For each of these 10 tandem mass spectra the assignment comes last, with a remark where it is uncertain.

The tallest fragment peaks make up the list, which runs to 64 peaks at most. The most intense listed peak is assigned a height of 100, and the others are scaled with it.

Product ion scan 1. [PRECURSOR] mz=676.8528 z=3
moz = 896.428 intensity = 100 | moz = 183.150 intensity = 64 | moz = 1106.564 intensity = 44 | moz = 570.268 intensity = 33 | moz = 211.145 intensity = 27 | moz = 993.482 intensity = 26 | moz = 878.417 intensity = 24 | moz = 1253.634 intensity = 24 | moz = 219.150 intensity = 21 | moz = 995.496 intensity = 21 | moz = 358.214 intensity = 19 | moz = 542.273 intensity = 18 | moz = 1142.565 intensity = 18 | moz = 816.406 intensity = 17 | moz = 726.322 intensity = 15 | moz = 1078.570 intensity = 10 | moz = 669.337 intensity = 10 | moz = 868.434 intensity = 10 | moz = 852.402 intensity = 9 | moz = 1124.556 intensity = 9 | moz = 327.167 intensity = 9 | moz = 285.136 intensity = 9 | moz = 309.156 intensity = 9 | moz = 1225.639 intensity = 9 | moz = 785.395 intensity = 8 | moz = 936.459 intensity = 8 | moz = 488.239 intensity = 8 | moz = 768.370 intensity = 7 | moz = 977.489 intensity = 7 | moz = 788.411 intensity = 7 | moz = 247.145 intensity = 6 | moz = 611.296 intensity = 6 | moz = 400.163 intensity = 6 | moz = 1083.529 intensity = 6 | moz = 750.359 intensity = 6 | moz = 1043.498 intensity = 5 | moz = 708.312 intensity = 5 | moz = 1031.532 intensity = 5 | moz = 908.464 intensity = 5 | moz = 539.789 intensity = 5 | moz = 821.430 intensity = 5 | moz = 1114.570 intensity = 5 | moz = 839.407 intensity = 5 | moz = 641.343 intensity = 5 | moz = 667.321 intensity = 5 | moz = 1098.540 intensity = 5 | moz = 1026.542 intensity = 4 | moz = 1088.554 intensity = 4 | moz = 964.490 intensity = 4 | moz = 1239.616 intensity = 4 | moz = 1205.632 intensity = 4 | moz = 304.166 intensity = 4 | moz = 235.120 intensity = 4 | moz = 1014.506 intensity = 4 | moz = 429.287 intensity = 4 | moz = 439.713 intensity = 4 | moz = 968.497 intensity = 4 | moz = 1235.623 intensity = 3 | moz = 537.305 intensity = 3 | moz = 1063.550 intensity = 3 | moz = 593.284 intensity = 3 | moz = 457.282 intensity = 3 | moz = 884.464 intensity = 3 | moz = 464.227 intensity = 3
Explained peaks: none made
Top candidate: not identified

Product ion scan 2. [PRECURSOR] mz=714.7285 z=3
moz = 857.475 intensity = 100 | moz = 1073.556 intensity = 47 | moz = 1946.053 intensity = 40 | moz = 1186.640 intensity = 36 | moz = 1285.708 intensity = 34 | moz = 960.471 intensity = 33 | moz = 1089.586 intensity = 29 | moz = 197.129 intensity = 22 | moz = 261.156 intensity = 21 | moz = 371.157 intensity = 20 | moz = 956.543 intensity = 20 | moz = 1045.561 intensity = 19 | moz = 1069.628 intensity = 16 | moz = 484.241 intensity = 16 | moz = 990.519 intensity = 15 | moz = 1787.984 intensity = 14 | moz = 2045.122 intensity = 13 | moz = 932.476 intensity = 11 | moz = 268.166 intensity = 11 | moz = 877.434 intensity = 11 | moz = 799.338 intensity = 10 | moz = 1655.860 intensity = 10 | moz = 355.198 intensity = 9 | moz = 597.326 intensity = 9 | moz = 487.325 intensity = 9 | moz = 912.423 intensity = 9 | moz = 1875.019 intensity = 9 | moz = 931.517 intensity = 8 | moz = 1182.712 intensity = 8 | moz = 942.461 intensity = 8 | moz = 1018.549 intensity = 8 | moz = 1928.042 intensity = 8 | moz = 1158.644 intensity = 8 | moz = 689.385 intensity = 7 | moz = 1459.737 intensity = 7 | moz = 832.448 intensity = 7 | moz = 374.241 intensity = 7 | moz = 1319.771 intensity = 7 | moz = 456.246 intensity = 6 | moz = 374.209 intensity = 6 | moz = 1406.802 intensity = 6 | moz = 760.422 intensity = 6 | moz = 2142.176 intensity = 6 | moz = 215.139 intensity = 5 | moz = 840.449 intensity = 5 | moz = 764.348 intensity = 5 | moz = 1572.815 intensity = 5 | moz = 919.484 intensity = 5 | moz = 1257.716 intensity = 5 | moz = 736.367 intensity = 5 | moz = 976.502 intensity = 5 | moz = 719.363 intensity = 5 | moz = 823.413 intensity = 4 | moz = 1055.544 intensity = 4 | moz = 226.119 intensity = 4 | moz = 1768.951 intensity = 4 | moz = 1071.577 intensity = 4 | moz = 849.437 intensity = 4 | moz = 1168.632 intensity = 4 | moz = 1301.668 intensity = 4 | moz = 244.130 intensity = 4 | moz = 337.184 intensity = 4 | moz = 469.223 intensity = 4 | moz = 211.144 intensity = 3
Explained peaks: none made
Top candidate: no peptide assigned

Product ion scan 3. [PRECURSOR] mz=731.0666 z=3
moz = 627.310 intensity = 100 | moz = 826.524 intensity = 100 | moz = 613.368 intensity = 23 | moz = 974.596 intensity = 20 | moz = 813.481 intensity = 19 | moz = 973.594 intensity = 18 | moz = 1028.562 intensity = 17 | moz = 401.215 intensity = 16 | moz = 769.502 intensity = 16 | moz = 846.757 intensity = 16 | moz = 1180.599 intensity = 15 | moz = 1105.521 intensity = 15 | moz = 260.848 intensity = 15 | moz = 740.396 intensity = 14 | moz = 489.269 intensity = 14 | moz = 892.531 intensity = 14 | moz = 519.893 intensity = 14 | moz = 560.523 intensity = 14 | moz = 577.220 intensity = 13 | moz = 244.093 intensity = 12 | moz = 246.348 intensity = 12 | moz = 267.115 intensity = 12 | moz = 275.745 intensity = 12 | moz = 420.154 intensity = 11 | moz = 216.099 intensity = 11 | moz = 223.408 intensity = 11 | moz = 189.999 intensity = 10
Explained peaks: none made
Top candidate: no confident match

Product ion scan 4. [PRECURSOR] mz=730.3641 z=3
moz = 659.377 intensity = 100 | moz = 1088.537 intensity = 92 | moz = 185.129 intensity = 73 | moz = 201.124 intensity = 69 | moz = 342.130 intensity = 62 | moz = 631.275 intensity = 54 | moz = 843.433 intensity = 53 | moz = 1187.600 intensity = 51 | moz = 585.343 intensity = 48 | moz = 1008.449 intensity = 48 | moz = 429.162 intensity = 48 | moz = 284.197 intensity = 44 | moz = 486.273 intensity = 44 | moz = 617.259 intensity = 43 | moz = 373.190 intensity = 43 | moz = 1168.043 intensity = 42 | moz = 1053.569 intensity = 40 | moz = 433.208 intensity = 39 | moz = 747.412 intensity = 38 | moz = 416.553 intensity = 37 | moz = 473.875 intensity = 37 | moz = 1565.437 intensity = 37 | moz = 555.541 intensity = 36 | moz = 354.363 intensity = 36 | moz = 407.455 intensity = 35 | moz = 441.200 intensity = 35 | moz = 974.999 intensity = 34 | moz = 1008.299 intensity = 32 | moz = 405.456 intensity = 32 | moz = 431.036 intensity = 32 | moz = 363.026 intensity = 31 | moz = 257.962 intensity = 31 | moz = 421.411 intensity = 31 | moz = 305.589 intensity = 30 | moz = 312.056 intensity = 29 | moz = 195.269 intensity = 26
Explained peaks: none made
Top candidate: none found

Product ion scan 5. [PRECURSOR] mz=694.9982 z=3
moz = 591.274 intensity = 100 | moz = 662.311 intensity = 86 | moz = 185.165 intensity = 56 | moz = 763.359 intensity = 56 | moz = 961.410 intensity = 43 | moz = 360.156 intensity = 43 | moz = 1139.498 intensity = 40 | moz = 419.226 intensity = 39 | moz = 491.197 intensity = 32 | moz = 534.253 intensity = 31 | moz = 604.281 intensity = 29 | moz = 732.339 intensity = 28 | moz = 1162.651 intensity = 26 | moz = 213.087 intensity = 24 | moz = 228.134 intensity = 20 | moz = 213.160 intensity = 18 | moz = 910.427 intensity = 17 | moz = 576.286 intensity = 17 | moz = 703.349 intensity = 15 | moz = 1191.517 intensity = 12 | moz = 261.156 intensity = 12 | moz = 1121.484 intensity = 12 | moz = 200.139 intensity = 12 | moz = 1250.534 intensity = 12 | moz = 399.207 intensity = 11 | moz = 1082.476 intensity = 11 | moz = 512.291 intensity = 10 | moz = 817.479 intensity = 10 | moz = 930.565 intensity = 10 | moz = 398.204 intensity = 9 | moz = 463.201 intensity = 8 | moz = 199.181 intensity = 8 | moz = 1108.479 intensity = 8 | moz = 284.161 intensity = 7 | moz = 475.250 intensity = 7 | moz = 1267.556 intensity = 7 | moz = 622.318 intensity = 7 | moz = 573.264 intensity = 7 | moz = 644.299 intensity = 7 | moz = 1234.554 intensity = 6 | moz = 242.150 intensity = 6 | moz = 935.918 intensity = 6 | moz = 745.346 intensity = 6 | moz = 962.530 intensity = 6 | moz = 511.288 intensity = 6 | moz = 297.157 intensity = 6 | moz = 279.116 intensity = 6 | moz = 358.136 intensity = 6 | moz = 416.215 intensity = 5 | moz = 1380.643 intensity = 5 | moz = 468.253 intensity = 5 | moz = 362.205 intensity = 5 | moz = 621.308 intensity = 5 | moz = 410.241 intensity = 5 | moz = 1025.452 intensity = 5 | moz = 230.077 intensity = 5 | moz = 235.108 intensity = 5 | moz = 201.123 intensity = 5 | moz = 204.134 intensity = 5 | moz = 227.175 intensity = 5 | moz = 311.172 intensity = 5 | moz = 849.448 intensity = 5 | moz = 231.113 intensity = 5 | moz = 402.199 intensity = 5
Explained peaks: none made
Top candidate: no reliable match

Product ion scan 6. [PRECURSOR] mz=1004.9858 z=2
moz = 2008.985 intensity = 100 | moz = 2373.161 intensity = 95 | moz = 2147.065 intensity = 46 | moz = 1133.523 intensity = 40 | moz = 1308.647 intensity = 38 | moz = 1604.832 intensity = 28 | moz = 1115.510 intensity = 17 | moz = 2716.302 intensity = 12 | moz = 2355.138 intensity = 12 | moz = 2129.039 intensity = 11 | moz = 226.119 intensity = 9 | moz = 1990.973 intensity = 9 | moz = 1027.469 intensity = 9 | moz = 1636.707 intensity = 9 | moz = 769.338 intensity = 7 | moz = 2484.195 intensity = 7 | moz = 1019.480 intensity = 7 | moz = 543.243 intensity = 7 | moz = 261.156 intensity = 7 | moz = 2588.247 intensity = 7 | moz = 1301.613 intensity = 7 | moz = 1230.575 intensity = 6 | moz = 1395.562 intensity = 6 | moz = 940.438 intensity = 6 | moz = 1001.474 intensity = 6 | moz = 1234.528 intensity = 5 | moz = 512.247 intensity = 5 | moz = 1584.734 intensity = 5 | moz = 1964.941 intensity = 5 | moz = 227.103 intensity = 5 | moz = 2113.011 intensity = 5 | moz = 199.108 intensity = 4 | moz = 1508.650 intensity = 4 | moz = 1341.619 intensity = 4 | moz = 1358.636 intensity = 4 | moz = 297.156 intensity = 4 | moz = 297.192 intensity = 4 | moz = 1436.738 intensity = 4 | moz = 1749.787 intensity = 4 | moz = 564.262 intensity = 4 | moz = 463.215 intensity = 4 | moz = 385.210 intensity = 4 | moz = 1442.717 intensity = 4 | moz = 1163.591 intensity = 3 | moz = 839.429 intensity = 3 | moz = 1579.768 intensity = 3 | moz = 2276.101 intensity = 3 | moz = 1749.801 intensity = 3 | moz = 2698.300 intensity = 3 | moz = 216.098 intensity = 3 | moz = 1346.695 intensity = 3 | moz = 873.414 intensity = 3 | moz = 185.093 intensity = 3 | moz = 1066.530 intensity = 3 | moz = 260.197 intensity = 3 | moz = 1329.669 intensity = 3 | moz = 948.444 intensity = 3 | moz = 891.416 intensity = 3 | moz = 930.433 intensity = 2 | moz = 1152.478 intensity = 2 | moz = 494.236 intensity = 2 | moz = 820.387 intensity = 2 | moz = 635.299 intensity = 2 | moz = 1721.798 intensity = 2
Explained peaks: none made
Top candidate: not identified

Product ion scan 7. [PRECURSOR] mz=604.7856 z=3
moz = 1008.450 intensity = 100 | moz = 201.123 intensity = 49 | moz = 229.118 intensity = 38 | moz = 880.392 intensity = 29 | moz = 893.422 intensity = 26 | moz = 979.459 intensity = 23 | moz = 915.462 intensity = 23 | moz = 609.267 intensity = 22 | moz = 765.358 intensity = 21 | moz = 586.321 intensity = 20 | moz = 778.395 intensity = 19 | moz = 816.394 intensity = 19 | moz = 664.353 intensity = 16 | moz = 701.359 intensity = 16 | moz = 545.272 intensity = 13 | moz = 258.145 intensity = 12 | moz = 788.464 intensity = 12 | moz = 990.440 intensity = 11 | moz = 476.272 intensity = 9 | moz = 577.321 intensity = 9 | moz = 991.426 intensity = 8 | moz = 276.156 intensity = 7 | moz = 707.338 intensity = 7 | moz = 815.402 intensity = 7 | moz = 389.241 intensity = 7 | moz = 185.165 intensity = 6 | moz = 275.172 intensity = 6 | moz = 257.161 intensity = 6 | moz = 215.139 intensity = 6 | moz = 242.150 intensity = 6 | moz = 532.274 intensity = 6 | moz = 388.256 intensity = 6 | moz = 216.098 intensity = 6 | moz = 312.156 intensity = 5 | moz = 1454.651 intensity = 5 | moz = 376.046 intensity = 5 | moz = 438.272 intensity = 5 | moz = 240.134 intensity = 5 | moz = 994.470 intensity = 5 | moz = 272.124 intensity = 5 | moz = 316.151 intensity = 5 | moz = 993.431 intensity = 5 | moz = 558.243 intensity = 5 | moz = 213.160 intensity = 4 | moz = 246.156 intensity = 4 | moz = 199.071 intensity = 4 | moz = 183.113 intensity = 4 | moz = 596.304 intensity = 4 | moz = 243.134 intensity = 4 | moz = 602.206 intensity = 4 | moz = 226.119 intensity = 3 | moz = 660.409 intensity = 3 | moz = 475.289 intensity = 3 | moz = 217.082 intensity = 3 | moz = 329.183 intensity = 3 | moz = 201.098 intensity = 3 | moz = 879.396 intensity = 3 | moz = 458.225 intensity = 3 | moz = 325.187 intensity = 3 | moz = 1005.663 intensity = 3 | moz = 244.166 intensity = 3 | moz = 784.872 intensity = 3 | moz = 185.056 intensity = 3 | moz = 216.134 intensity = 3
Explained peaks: none made
Top candidate: no peptide assigned

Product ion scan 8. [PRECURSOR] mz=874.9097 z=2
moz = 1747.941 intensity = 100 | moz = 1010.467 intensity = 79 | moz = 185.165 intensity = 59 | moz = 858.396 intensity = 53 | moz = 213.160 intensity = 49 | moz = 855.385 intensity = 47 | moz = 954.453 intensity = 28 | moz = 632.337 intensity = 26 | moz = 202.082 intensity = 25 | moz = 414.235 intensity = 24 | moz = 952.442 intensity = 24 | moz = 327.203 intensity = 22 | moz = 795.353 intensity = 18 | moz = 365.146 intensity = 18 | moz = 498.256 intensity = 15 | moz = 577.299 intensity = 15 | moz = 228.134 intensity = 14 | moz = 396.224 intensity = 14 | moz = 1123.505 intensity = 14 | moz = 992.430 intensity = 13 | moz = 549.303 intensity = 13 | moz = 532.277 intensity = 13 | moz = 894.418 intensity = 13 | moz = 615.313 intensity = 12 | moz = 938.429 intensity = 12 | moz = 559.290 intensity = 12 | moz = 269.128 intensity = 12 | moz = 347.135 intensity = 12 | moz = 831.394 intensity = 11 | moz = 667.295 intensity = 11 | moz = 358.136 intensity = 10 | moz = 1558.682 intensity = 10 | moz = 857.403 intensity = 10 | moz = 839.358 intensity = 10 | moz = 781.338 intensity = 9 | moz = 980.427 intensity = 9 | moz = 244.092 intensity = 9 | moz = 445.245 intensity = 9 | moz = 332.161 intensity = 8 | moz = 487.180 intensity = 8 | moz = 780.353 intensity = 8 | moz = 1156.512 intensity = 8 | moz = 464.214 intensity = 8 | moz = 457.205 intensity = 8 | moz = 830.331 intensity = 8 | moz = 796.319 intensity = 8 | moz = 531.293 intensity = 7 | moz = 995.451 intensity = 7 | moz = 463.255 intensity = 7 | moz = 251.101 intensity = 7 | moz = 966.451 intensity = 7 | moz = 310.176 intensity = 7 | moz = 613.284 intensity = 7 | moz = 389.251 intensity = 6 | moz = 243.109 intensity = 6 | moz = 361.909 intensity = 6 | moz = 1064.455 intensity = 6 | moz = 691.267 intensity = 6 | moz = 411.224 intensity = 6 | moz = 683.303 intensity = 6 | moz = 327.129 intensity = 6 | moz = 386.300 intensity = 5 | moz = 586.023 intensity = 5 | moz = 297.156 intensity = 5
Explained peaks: none made
Top candidate: not identified

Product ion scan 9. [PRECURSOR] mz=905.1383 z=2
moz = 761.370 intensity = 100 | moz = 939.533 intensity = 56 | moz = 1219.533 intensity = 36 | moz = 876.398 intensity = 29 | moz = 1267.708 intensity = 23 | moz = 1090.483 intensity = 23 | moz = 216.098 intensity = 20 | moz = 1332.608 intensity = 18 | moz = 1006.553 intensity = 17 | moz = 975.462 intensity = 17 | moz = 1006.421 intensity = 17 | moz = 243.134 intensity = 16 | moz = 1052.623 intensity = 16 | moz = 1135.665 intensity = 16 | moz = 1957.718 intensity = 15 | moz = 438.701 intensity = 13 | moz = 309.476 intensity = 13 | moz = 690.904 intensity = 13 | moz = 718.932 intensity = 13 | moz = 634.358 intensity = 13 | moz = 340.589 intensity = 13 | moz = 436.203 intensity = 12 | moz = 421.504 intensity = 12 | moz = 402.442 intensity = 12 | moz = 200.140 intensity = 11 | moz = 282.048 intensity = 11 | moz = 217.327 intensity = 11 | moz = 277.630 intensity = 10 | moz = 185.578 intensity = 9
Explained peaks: none made
Top candidate: not identified

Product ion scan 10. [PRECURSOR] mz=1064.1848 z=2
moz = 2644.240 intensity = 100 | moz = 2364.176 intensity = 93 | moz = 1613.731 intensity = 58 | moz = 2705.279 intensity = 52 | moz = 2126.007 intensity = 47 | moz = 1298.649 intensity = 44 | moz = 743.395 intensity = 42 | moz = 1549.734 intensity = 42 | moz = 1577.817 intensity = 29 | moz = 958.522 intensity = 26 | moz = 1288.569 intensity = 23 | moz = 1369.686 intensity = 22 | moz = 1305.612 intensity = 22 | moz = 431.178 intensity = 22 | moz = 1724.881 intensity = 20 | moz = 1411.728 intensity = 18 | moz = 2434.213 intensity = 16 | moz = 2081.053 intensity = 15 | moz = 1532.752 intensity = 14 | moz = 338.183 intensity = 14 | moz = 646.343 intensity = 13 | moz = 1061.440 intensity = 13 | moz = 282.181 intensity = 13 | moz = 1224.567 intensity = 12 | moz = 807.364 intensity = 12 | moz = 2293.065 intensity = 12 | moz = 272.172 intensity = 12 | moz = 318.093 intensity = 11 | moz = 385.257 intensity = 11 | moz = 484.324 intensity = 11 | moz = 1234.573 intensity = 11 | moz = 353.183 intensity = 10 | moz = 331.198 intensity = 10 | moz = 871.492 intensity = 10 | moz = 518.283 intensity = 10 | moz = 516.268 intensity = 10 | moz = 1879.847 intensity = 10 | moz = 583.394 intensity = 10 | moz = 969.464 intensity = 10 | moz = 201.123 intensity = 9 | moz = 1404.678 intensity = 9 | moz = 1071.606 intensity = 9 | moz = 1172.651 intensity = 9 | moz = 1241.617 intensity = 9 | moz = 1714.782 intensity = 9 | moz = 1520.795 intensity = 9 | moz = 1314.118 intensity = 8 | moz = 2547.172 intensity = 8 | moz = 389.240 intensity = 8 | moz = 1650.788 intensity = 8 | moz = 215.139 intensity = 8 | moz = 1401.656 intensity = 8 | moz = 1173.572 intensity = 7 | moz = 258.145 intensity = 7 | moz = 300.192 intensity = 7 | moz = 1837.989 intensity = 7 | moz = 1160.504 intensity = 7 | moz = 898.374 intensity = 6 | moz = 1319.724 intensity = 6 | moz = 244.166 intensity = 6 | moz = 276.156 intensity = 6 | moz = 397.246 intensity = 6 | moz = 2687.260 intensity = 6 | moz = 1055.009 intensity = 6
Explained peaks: none made
Top candidate: unknown

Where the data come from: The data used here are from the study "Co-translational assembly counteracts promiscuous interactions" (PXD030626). Source organism: Saccharomyces cerevisiae. The study asks whether structural motifs in yeast nucleoporins drive co-translational assembly of nuclear pore subcomplexes. Quantitative mass spectrometry of StrepII-tagged Nsp1 pull-downs compared complex composition between Nup57 wild-type and Nup57 mutant strains (alpha-beta domain deletion and CCS1 chimeras with Nup82). The digestion used trypsin. The instrument in this experiment was Orbitrap Fusion Lumos. Fragment m/z values are singly charged equivalents where a charge could be assigned, and as recorded otherwise.